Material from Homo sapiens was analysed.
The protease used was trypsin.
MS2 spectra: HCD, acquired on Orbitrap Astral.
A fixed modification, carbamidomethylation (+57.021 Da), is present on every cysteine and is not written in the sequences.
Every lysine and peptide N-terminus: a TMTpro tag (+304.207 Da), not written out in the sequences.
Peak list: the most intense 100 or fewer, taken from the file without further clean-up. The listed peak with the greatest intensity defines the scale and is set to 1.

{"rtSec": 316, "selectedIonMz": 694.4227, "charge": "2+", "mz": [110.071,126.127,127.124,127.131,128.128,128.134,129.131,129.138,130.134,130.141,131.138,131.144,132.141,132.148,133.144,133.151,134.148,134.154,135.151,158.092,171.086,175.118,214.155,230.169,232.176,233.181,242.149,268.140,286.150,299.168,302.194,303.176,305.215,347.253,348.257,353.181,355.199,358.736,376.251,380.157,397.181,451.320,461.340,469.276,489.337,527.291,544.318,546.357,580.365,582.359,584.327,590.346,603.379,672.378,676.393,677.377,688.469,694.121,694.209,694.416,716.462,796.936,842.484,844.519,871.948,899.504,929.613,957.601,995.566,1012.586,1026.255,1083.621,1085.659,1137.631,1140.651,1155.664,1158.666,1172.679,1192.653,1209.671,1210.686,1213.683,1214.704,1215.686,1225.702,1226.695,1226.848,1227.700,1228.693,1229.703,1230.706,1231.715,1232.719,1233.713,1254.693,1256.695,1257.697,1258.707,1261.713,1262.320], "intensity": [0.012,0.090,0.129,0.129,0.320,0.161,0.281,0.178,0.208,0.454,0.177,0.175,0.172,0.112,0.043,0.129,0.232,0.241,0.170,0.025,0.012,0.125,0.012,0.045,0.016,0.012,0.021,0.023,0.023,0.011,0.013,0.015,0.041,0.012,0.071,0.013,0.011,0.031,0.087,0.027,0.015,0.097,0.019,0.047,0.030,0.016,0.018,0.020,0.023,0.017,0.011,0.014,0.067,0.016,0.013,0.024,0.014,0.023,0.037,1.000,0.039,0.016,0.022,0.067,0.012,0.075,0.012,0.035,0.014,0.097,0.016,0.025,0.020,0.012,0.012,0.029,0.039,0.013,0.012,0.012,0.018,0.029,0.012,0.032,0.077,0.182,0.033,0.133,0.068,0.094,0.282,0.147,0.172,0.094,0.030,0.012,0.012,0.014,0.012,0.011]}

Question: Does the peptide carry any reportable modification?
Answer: No, nothing to report.

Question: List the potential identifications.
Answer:
- ALGGLQLQQR	0.99

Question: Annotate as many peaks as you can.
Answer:
* 175.118 = y1 +R
* 303.176 = y2 +Q
* 544.318 = y4 +LQ
* 672.378 = y5 +Q
* 842.484 = y7 +GL
* 899.504 = y8 +G
* 1012.586 = y9 +L
* 376.251 = b1 +A
* 489.337 = b2 +L
* 546.357 = b3 +G
* 603.379 = b4 +G
* 716.462 = b5 +L
* 844.519 = b6 +Q
* 957.601 = b7 +L
* 1085.659 = b8 +Q
* 158.092 = y1-NH3
* 286.150 = y2-NH3
* 527.291 = y4-NH3
* 995.566 = y9-NH3
* 348.257 = a1
* 461.340 = a2
* 688.469 = a5
* 929.613 = a7
* 694.416 = precursor²⁺
* 299.168 = int(GLQ)
* 305.215 = whole tag
* 126.127 = reporter
* 127.124 = reporter
* 127.131 = reporter
* 128.128 = reporter
* 128.134 = reporter
* 129.131 = reporter
* 129.138 = reporter
* 130.134 = reporter
* 130.141 = reporter
* 131.138 = reporter
* 131.144 = reporter
* 132.141 = reporter
* 132.148 = reporter
* 133.144 = reporter
* 133.151 = reporter
* 134.148 = reporter
* 134.154 = reporter
* 135.151 = reporter

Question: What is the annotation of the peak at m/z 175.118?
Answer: The ion observed at m/z 175.118 is y1. It represents the last residue (R), charge 1+.